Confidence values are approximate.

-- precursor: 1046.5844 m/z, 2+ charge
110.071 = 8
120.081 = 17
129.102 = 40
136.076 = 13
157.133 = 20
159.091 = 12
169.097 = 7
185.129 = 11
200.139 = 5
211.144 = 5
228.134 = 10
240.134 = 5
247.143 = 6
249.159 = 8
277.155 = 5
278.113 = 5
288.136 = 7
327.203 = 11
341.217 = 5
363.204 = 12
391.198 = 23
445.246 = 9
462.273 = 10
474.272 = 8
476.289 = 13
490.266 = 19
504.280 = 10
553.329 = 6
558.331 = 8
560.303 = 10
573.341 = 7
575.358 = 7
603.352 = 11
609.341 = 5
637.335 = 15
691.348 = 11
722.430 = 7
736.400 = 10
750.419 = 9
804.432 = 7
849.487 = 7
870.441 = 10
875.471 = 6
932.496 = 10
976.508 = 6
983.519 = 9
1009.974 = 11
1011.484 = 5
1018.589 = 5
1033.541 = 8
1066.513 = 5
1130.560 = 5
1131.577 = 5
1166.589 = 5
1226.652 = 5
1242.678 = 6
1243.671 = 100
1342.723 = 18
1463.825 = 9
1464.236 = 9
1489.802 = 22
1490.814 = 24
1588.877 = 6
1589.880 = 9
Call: IYGGLVFVPLTGALMGEINK
Match confidence: 0.99
Lower-ranked matches: -
Mass error: +5.0 ppm
Explained intensity: 68%
Backbone bonds with an ion: 13 of 19
From protein: Trypsin-like protein serine protease typically periplasmic contain C-terminal PDZ domain-like protein (Amuc_0670, B2UPX2)
Residues the ladder does not order: I1-Y2, P9-L10, E17-K20
Annotation: 120.08 -> imm. F, 129.10 -> y1-18, 136.08 -> imm. Y, 157.13 -> int. AL-28, 185.13 -> int. AL, 200.14 -> int. IN-28, 211.14 -> int. PL, 228.13 -> int. IN, 247.14 -> int. VF, 249.16 -> a2, 277.16 -> b2, 278.11 -> int. YGG, 327.20 -> int. GGLV, 363.20 -> a4, 391.20 -> b4, 476.29 -> a5, 504.28 -> b5, 560.30 -> y5, 575.36 -> a6, 603.35 -> b6, 691.35 -> y6, 736.40 -> y14-18(2+), 750.42 -> b7, 804.43 -> y7, 849.49 -> b8, 875.47 -> y8, 932.50 -> y9, 1033.54 -> y10, 1226.65 -> y12-17, 1243.67 -> y12, 1342.72 -> y13, 1489.80 -> y14, 1490.81 -> y14 13C, 1588.88 -> y15, 1589.88 -> b16

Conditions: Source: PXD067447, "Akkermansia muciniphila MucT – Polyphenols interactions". The material is from Akkermansia muciniphila ATCC BAA-835. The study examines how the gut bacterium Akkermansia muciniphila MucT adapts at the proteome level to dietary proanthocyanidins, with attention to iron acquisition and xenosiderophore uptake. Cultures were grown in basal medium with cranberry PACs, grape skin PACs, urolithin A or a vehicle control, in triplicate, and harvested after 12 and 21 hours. Sample details: strain: MucT (ATCC BAA-835); material: cells; medium: basal medium; treatment: vehicle control; time: 21 h. The proteins underwent trypsin digestion. Spectra were acquired by HCD fragmentation; the instrument was Orbitrap Exploris 480.